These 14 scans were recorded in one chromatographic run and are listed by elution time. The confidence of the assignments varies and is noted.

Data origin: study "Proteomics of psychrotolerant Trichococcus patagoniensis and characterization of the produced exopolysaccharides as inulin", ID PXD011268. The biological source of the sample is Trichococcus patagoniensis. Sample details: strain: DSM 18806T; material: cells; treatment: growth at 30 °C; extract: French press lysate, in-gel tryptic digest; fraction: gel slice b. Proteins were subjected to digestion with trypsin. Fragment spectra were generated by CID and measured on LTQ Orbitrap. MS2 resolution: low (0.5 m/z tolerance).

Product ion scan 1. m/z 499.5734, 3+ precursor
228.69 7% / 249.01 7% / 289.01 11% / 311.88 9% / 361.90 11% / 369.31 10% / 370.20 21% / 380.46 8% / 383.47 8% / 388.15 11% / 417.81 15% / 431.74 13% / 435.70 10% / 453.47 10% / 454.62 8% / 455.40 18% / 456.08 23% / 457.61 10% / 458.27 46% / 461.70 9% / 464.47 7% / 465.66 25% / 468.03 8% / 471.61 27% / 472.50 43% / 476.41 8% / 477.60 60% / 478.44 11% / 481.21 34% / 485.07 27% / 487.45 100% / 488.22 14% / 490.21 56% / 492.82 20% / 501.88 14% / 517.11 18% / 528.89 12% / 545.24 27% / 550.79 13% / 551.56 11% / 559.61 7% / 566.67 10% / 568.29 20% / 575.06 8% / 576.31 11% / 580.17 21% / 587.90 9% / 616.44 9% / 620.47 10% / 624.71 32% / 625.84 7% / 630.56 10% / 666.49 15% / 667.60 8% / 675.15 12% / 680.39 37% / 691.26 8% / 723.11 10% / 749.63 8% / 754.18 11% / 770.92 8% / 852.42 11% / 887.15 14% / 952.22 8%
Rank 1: unassigned

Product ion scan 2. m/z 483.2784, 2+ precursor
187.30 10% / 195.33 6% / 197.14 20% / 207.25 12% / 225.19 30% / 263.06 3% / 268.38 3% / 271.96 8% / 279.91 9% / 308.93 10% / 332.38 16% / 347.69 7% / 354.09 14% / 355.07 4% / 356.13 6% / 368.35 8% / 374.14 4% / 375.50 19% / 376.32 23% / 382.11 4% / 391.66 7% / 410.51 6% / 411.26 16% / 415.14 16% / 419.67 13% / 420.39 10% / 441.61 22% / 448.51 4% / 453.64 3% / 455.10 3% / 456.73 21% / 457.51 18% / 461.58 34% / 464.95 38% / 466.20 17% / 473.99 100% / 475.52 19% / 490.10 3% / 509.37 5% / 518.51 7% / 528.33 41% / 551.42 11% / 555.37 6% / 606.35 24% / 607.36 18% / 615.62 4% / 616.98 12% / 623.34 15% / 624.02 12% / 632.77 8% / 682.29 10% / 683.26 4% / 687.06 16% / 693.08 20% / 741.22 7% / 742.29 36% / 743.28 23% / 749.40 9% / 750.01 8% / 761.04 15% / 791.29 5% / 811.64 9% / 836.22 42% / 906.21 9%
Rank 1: none found

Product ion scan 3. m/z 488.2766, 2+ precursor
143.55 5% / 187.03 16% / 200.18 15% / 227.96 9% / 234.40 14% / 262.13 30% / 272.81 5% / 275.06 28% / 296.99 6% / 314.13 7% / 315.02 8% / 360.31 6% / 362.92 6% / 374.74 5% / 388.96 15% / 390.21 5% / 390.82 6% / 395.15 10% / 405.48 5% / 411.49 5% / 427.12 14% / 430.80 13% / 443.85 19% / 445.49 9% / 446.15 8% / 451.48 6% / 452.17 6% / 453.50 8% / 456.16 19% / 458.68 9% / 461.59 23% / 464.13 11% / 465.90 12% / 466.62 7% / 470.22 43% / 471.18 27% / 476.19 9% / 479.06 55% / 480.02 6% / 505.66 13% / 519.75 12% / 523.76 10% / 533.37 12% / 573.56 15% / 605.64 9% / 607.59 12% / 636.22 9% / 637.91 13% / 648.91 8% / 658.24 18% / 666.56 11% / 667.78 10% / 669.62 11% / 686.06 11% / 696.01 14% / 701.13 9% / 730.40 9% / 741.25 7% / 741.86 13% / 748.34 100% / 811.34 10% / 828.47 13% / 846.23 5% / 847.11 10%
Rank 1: NISLSGEKK
ID confidence: 0.45
Other possibilities: n/a
Assignments: 200.18 (a2); 227.96 (b2); 275.06 (y2); 296.99 (b3-H2O); 315.02 (b3); 374.74 (y7²⁺); 479.06 (prec-H2O²⁺); 701.13 (b7); 748.34 (y7); 811.34 (b8-H2O)

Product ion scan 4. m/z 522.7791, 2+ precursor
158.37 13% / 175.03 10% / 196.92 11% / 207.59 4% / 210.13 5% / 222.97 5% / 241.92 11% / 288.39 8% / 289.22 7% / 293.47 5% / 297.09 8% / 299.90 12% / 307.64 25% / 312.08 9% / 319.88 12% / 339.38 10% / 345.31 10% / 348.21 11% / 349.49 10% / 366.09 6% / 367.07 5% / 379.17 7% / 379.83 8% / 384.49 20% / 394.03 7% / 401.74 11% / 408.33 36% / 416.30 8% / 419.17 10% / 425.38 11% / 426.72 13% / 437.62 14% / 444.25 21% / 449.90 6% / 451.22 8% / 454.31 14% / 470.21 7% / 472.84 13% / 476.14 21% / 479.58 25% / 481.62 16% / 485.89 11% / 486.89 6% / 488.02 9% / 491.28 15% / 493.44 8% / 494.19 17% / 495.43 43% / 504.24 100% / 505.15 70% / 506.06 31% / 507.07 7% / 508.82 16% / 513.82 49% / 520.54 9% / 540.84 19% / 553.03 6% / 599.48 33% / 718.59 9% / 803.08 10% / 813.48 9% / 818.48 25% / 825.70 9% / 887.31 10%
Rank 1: unassigned

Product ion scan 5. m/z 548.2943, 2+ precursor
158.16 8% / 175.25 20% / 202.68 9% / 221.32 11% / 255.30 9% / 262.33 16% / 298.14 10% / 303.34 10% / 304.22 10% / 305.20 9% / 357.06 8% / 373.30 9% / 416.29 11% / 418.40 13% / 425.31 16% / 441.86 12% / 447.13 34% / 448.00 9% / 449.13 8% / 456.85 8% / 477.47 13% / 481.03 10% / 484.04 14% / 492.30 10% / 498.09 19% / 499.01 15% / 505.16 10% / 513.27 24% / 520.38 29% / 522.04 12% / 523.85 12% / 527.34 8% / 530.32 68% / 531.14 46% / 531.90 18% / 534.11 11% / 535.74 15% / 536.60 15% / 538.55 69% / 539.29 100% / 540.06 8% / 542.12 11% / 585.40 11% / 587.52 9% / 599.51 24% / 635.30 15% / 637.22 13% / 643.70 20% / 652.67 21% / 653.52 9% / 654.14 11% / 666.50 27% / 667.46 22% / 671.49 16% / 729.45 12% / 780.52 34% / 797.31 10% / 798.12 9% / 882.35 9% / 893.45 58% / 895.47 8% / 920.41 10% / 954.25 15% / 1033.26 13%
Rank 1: TTINQIYSR
ID confidence: 0.99
Other possibilities: n/a
Assignments: 158.16 (y1-NH3); 175.25 (y1 or a2); 262.33 (y2); 425.31 (y3); 447.13 (y7²⁺); 498.09 (y8²⁺); 520.38 (y4-H2O); 538.55 (y4); 539.29 (prec-H2O²⁺); 666.50 (y5); 671.49 (b6); 780.52 (y6); 893.45 (y7)

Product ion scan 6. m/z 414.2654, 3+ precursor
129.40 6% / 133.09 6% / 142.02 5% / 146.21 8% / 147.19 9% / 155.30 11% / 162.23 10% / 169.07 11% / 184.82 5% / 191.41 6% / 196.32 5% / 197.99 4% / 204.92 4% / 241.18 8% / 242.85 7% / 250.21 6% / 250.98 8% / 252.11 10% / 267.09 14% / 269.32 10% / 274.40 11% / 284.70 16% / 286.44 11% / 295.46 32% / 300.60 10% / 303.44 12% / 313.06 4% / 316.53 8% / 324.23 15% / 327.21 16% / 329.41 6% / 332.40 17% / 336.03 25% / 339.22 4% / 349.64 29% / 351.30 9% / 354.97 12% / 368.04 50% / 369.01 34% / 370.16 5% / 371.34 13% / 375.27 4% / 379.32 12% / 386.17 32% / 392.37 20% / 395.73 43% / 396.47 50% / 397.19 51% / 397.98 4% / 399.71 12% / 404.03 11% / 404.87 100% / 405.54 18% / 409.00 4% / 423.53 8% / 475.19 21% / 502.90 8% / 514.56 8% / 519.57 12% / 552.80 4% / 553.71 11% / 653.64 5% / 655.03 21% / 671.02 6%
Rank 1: unassigned

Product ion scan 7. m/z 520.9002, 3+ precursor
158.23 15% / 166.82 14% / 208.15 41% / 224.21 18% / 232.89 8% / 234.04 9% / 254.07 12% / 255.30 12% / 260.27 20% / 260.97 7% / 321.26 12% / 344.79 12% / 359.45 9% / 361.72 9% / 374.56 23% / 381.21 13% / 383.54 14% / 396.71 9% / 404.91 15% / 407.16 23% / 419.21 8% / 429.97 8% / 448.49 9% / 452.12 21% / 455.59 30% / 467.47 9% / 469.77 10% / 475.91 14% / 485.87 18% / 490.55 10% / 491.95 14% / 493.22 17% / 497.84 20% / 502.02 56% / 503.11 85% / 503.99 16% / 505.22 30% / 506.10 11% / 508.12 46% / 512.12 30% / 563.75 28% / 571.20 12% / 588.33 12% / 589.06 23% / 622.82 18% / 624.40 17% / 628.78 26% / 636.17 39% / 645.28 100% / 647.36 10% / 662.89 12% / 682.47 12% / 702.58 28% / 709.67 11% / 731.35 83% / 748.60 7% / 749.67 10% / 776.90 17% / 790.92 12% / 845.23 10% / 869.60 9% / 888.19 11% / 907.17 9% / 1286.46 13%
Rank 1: no peptide assigned

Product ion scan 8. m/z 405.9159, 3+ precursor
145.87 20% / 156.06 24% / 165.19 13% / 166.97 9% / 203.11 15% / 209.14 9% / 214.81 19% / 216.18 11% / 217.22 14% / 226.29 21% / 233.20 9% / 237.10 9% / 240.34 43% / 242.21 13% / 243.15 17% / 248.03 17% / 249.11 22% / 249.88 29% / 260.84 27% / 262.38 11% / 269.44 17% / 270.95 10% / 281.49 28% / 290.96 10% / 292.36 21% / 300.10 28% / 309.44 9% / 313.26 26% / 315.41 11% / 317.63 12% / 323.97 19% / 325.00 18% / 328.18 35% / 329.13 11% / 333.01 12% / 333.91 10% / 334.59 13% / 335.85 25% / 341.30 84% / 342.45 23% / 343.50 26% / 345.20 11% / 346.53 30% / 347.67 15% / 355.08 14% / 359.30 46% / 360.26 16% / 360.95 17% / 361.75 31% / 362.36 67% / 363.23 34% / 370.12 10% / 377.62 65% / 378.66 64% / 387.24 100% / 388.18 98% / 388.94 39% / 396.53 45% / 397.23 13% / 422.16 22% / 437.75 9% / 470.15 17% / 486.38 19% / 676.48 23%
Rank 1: not identified

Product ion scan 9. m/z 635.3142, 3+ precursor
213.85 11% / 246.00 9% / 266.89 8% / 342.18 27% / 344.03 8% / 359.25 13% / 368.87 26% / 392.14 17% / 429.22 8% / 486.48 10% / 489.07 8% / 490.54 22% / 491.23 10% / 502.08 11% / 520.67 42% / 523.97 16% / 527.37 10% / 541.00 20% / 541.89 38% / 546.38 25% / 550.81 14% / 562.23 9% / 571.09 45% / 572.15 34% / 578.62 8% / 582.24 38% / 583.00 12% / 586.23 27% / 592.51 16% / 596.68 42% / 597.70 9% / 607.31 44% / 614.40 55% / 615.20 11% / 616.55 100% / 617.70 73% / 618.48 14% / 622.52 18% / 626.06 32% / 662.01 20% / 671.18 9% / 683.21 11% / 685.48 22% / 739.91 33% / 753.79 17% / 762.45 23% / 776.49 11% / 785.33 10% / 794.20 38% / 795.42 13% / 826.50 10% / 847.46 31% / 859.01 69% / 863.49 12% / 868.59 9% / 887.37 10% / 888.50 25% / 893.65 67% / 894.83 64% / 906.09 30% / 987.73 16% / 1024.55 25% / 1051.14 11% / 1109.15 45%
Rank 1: not identified

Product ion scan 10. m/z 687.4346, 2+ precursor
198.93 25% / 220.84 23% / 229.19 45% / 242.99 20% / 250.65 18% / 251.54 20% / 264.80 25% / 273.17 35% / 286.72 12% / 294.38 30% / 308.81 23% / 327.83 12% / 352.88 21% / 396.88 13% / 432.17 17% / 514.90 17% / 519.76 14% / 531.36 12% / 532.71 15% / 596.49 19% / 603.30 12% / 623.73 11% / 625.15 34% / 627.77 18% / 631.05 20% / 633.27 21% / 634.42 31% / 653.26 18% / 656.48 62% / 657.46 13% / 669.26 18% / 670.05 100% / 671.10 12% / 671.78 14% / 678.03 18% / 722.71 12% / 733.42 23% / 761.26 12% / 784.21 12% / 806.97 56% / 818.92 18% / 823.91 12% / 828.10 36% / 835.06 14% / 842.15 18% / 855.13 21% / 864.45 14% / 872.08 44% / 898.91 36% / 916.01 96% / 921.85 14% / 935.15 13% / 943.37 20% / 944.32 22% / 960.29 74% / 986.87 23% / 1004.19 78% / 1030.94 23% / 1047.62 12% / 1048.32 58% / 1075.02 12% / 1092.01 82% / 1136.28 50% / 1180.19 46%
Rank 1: unknown

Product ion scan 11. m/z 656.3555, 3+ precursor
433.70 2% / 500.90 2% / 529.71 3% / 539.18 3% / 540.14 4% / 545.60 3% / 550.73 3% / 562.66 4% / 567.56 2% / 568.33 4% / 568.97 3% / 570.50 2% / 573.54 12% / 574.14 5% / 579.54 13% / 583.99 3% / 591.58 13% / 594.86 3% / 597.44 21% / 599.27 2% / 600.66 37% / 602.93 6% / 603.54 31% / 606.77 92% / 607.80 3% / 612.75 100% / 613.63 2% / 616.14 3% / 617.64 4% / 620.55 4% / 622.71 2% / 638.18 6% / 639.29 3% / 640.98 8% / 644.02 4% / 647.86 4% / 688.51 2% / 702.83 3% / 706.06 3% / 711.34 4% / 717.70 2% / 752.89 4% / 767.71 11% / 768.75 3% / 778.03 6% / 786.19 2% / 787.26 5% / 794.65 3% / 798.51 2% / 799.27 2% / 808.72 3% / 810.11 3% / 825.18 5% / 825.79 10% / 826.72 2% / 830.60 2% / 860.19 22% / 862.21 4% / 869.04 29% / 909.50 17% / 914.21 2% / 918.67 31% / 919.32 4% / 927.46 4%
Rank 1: unassigned

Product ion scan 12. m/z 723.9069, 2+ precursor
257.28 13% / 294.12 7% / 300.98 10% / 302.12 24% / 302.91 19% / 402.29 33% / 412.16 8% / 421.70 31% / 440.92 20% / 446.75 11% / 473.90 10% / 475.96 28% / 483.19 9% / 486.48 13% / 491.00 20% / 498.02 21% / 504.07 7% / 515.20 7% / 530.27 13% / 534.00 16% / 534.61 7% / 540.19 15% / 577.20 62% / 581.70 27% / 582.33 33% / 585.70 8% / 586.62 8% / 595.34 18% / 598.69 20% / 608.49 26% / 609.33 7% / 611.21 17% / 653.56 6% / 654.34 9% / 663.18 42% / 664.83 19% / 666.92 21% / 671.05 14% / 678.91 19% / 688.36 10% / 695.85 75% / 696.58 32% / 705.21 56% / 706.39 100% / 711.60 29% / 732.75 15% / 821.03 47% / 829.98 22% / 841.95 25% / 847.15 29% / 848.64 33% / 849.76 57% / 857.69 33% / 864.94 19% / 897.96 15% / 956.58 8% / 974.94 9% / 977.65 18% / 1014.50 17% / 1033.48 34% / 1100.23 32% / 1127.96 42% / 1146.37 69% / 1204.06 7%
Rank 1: EFLTNFLPAIPGK
ID confidence: 0.40
Other possibilities: n/a
Assignments: 300.98 (y3); 421.70 (y8²⁺); 491.00 (b4); 582.33 (y6); 585.70 (y11²⁺); 956.58 (y9); 1033.48 (b9); 1146.37 (b10)

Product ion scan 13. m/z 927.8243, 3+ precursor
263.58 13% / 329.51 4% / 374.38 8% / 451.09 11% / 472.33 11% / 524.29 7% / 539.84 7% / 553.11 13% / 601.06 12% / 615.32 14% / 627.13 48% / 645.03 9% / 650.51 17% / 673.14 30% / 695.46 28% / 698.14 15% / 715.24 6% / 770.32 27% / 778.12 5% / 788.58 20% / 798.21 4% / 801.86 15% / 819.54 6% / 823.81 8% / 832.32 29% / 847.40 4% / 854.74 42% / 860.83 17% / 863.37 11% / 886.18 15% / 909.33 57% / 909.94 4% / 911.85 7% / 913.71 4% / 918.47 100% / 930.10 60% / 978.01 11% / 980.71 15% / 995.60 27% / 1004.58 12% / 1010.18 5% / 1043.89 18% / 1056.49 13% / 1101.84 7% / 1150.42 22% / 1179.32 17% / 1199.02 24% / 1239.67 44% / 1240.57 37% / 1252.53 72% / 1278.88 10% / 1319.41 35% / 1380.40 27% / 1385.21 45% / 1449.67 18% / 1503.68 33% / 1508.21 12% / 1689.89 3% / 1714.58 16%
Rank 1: no reliable match

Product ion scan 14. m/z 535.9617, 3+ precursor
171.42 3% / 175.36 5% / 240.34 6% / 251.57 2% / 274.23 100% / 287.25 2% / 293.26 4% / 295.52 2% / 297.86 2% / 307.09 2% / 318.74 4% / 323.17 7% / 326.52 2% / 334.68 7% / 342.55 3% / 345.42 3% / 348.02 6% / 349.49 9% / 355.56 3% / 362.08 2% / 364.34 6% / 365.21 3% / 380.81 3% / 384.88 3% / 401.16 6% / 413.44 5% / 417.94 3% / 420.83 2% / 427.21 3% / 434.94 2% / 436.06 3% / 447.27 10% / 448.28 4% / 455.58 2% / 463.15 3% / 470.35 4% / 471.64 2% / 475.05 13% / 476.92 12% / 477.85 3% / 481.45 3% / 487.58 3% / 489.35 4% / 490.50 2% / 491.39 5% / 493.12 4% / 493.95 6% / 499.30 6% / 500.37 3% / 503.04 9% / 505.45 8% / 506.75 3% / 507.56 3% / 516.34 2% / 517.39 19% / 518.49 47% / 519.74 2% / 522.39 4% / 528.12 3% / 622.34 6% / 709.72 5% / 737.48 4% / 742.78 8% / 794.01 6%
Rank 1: unidentified